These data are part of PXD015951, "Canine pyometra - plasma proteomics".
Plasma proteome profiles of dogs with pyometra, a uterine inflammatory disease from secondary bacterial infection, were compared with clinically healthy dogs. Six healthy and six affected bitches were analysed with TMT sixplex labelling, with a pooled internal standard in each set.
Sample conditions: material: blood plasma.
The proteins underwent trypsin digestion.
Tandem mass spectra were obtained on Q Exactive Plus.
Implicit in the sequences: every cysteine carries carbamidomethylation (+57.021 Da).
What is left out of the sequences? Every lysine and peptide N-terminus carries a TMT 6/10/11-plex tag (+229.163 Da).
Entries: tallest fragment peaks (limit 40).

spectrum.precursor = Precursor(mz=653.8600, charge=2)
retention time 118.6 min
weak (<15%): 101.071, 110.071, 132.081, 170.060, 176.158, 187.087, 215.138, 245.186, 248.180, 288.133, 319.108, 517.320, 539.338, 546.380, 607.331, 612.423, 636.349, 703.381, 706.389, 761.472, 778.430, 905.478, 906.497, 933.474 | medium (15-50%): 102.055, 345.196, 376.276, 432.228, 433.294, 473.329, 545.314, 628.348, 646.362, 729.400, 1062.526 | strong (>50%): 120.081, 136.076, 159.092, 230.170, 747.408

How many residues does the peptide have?
Peptide length = 9 residues.

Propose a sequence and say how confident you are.
DSITTWEIL (secure, 99%)

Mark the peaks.
245.19 y2 +IL, 345.20 b1 +D, 432.23 b2 +S, 545.31 b3 +I, 646.36 b4 +T, 747.41 b5 +T, 933.47 b6 +W, 1062.53 b7 +E, 628.35 b4-H2O, 729.40 b5-H2O, 517.32 a3, 215.14 internal-IT, 288.13 internal-TW, 102.06 E immonium, 159.09 W immonium, 230.17 cleaved tag

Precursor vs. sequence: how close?
Against the calculated m/z of 653.8582, the error is +2.7 ppm.

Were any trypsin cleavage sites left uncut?
None present.

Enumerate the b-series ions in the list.
b1, b2, b3, b4, b5, b6 and b7.